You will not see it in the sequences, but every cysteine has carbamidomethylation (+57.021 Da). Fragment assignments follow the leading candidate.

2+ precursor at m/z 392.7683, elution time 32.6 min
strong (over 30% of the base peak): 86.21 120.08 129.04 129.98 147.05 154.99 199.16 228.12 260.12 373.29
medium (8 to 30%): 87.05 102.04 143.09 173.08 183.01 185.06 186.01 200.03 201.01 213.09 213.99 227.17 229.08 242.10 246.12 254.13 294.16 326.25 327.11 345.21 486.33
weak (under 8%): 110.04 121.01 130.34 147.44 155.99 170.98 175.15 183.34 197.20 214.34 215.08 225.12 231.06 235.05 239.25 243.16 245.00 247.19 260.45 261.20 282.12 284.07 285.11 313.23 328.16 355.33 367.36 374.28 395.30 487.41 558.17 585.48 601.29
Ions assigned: 147.05 y1, 260.12 y2, 373.29 y3, 486.33 y4, 170.98 b2, 129.04 y1-H2O, 242.10 y2-H2O, 282.12 b3-NH3, 143.09 a2, 86.21 immonium L/I, 374.28 y3 iso1, 487.41 y4 iso1
ID: GLQLLLK - moderate, 80%
Neutral mass: 783.522 Da

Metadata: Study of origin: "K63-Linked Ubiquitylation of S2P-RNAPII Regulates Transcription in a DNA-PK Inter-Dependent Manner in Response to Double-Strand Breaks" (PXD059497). The sample comes from Homo sapiens. Recorded for this sample: strain: U2OS; material: cell lysate immunoprecipitate; treatment: untreated control; antibody: control IgG; extract: immunoprecipitation, on-bead digestion. Digestion: trypsin. Spectra were recorded on Orbitrap Fusion Lumos using HCD fragmentation. Expect fragment mass errors of up to 0.5 m/z.